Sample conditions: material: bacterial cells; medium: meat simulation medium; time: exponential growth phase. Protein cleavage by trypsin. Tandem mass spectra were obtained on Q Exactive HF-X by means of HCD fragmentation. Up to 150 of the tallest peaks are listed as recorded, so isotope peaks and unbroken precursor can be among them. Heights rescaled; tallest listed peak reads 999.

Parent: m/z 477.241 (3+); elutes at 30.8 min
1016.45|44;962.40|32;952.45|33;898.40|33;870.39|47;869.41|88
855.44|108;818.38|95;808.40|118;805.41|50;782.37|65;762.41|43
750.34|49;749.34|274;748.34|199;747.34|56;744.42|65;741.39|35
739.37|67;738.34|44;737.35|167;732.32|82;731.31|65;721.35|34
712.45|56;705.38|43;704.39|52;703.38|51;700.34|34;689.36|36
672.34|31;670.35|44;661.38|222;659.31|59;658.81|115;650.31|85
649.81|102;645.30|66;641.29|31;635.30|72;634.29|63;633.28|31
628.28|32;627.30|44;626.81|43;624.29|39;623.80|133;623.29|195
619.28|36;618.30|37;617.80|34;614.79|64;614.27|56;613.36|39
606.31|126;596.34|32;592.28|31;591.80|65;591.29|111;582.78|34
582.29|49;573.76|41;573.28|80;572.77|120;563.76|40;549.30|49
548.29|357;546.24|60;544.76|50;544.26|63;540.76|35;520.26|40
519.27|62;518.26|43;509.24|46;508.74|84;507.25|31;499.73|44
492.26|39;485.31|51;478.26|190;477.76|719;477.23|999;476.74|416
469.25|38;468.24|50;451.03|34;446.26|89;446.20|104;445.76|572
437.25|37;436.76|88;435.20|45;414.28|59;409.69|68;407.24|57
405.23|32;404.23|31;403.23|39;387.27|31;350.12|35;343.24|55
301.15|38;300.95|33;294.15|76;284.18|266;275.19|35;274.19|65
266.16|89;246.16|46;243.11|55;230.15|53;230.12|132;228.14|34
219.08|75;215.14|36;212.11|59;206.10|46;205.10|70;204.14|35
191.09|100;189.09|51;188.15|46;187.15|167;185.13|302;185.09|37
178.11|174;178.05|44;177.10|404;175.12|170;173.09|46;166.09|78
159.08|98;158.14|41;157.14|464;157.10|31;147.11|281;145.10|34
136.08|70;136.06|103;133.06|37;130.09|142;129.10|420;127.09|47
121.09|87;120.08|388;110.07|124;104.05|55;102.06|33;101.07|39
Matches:
1) IATGAFSHVM(ox)DHK | 0.99
PTMs: oxidation on M10
Calculated monoisotopic mass: 1428.6820 Da
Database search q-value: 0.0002
Residues whose order the peaks leave open: M10-D11
Fragment annotation:
| m/z | ion |
|---|---|
| 147.11 | y1 |
| 284.18 | y2 |
| 546.24 | y4 |
| 645.30 | y5 |
| 782.37 | y6 |
| 869.41 | y7 |
| 435.20 | y7++ |
| 508.74 | y8++ |
| 544.26 | y9++ |
| 572.77 | y10++ |
| 623.29 | y11++ |
| 658.81 | y12++ |
| 185.13 | b2 |
| 573.76 | b11++ |
| 129.10 | y1-H2O |
| 130.09 | y1-NH3 |
| 266.16 | y2-H2O |
| 627.30 | y5-H2O |
| 628.28 | y5-NH3 |
| 499.73 | y8-H2O++ |
| 563.76 | y10-H2O++ |
| 591.29 | y11-CH4SO++ |
| 614.79 | y11-NH3++ |
| 649.81 | y12-H2O++ |
| 507.25 | b10-H2O++ |
| 157.14 | a2 |
| 212.11 | ATG-H2O internal |
| 230.12 | ATG internal |
| 301.15 | ATGA internal |
| 104.05 | M immonium |
| 110.07 | H immonium |
| 120.08 | F immonium |
| 121.09 | F immonium isotope |
| 158.14 | a2 isotope |
| 509.24 | y8++ isotope |
| 544.76 | y9++ isotope |
| 573.28 | y10++ isotope |
| 591.80 | y11-CH4SO++ isotope |
| 623.80 | y11++ isotope |
| 650.31 | y12-H2O++ isotope |
| 659.31 | y12++ isotope |